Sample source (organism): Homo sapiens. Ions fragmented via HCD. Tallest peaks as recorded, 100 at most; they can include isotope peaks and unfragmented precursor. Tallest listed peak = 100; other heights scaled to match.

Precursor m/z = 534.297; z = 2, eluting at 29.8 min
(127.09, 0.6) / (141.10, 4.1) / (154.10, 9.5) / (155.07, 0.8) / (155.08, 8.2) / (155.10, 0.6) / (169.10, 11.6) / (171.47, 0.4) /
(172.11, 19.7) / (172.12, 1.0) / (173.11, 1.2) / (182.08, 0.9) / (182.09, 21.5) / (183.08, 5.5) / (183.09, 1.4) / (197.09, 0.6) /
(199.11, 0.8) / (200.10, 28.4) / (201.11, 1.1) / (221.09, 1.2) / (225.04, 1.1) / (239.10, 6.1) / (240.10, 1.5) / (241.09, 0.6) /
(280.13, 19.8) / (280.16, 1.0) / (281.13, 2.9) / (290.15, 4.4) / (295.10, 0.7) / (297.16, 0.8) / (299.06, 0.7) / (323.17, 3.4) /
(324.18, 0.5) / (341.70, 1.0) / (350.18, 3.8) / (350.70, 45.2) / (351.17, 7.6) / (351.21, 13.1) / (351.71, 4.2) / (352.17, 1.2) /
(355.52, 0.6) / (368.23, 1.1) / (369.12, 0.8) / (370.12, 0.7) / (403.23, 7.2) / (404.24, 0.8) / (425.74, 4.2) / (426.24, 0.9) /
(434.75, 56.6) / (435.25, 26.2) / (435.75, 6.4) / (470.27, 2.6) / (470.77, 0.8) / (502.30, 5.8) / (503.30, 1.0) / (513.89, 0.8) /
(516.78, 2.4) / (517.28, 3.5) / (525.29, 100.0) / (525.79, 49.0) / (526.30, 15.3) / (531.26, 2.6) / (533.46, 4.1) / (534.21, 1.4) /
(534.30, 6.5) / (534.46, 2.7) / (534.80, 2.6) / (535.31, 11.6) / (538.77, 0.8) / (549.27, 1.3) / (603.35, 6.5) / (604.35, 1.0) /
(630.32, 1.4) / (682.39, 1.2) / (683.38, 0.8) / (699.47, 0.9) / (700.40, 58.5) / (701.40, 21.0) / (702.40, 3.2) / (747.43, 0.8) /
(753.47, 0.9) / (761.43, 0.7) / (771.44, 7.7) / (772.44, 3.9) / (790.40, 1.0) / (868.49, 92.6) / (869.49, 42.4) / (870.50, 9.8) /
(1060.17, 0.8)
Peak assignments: 141.10 int. AP-CO, 169.10 int. AP, 172.11 a2+, 173.11 a2+ isotope, 182.09 b2-H2O+, 183.08 b2-NH3+, 183.09 b2-H2O+ isotope, 199.11 int. PT, 200.10 b2+, 201.11 b2+ isotope, 280.13 b3-NH3+, 281.13 b3-NH3+ isotope, 290.15 y2+, 297.16 b3+, 341.70 y6-H2O++, 350.18 b4-H2O+, 350.70 y6++, 351.17 b4-NH3+, 351.21 y6++ isotope, 351.71 y6++ 2nd isotope, 352.17 b4-NH3+ isotope, 403.23 y3+, 404.24 y3+ isotope, 425.74 y8-H2O++, 426.24 y8-H2O++ isotope, 434.75 y8++, 435.25 y8++ isotope, 435.75 y8++ 2nd isotope, 470.27 y9++, 470.77 y9++ isotope, 502.30 y4+, 503.30 y4+ isotope, 525.29 precursor-H2O++, 525.79 precursor-H2O++ isotope, 526.30 precursor-H2O++ 2nd isotope, 534.30 precursor++, 534.80 precursor++ isotope, 549.27 b6-NH3+, 603.35 y5+, 604.35 y5+ isotope, 682.39 y6-H2O+, 683.38 y6-NH3+, 700.40 y6+, 701.40 y6+ isotope, 702.40 y6+ 2nd isotope, 761.43 b8-NH3+, 771.44 y7+, 772.44 y7+ isotope, 868.49 y8+, 869.49 y8+ isotope, 870.50 y8+ 2nd isotope
Putative peptide: QAPAPTVIRD [secure, 99%]
Calculated monoisotopic mass: 1066.5771 Da
Share of listed intensity explained: 90%
Bond coverage: 8 of 9
Source protein: Chromatin assembly factor 1 subunit B (CHAF1B, Q13112)
Location: 439-448
Protein's organism: Homo sapiens
Observed mass: 1066.579 Da